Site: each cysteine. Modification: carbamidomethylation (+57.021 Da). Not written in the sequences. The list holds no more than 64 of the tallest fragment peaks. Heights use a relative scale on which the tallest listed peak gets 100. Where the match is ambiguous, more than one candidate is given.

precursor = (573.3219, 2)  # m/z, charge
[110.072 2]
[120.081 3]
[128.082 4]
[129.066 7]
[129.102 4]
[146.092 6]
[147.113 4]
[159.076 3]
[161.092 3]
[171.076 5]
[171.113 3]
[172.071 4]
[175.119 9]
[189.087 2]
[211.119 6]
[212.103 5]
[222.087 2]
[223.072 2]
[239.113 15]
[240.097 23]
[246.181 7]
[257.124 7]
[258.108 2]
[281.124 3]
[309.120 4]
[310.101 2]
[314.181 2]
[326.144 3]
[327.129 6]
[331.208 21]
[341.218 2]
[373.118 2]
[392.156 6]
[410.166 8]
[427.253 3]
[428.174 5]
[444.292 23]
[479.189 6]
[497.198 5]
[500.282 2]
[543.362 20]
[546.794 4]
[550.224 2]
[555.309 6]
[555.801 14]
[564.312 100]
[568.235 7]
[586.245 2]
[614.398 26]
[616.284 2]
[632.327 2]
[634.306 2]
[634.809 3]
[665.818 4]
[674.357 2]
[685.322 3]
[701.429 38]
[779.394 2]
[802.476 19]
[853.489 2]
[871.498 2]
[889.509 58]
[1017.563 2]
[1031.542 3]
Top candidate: QQSTSAVIGVR
Assignment confidence: fairly confident, 90%
Alternatives: none found
Elemental formula: C47H84N16O17
Monoisotopic mass: 1144.6200 Da
Matched intensity: 72%
Protein's organism: Homo sapiens
Peaks accounted for: 159.076 int(SA) | 161.092 int(ST-CO) | 171.076 int(ST-H2O) | 171.113 int(AV) | 175.119 y1 | 189.087 int(ST) | 239.113 b2-H2O | 240.097 b2-NH3 | 257.124 b2 | 314.181 y3-NH3 | 326.144 b3-H2O | 327.129 b3-NH3 | 331.208 y3 | 341.218 int(AVIG) | 428.174 b4-NH3 | 444.292 y4 | 500.282 y10-H2O 2+ | 543.362 y5 | 564.312 prec-H2O 2+ | 586.245 b6-NH3 | 614.398 y6 | 701.429 y7 | 802.476 y8 | 871.498 y9-H2O | 889.509 y9 | 1017.563 y10

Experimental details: The sample under study is from Homo sapiens. The spectra were recorded with HCD fragmentation.